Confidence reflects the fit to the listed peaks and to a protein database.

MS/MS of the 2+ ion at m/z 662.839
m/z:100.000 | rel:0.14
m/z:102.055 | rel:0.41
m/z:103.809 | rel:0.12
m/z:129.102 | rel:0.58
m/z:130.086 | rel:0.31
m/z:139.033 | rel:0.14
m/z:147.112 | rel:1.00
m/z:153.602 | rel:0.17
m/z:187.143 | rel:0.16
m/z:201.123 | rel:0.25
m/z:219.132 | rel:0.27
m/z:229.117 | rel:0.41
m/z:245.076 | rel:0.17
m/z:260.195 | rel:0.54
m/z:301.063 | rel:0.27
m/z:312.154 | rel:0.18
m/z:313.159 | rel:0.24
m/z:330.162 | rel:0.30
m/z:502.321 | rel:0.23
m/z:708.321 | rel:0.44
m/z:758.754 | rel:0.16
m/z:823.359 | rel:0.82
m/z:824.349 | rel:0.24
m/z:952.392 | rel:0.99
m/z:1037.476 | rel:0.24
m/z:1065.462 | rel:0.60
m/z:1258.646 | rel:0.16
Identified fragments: imm E = 102.055, y1-H2O = 129.102, y1-NH3 = 130.086, y1 = 147.112, internal DE = 245.076, y2 = 260.195, y4 = 502.321, b6 = 708.321, b7 = 823.359, b8 = 952.392
Potential peptides:
1) (-17.03)-QVREPDDELLK (confidence 99%)
Modified residues: cyclisation to pyroglutamate on the N-terminus | Monoisotopic mass: 1323.6670 Da | From protein: histidine kinase (NITMOv2_4074, A0A0K2GHM6) | Location: 614-624 | Observed mass: 1323.663 Da | Stretches of unproven order: Q1-D6

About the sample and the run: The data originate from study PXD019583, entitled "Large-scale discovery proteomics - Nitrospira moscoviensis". The sample under study is from Nitrospira moscoviensis. The sample: run type: fraction series; strain: M-1; genome: NZ_CP011801.1; material: cells; medium: NOB mineral salts medium with nitrite; setting: membrane bioreactor, steady state; extract: soluble protein fraction, high pH reversed-phase fractionated; fraction: high pH fraction 1. Proteolysis was carried out with trypsin. The mass spectrometer was Q Exactive.